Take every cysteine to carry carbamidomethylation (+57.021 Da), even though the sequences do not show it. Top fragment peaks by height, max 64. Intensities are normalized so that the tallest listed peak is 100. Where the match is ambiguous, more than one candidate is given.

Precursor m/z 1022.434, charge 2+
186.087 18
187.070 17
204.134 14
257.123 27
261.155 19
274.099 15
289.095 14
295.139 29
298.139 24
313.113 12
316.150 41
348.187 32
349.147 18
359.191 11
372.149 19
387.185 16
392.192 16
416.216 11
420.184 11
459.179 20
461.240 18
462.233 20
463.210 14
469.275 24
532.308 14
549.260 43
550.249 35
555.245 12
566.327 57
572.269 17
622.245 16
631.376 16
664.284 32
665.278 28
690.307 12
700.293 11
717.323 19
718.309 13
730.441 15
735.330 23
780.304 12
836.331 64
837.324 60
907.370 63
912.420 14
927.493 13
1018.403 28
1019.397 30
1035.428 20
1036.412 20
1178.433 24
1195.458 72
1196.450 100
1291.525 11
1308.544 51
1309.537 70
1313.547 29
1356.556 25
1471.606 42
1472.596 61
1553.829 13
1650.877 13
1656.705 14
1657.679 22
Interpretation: LSDAGQYLCQAGDDSNSNK via the M+1 peak
Probability correct: 80%
Next best: LSDAGQYLCQ(deam)AGDDSNSNK (confidence 5%)
Deamidation and a 13C precursor both add about 1 Da.
Precursor neutral mass: 2042.853 Da (M+1 peak)
Peak labels under the best match:
| m/z | ion |
|---|---|
| 186.087 | int. GQ |
| 187.070 | int. DA |
| 257.123 | int. AGQ |
| 261.155 | y2 |
| 289.095 | int. CQ |
| 298.139 | b3-H2O |
| 316.150 | b3 |
| 348.187 | y3 |
| 349.147 | int. GQY |
| 359.191 | a4 |
| 372.149 | int. DAGQ |
| 387.185 | b4 |
| 420.184 | int. AGQY |
| 462.233 | y4 |
| 549.260 | y5 |
| 555.245 | b6-NH3 |
| 572.269 | b6 |
| 664.284 | y6 |
| 717.323 | b7-H2O |
| 718.309 | b7-NH3 |
| 735.330 | b7 |
| 836.331 | y8 |
| 907.370 | y9 |
| 1018.403 | y10-NH3 |
| 1019.397 | y10-NH3 iso1 |
| 1035.428 | y10 |
| 1178.433 | y11-NH3 |
| 1195.458 | y11 |
| 1291.525 | y12-NH3 |
| 1308.544 | y12 |
| 1309.537 | y12 iso1 |
| 1471.606 | y13 |
| 1656.705 | y15 |

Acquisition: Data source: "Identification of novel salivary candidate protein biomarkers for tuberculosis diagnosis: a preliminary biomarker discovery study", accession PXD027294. The biological source of the sample is Homo sapiens. The sample: material: saliva. Protein cleavage by trypsin. How were the spectra acquired? On Q Exactive, using HCD.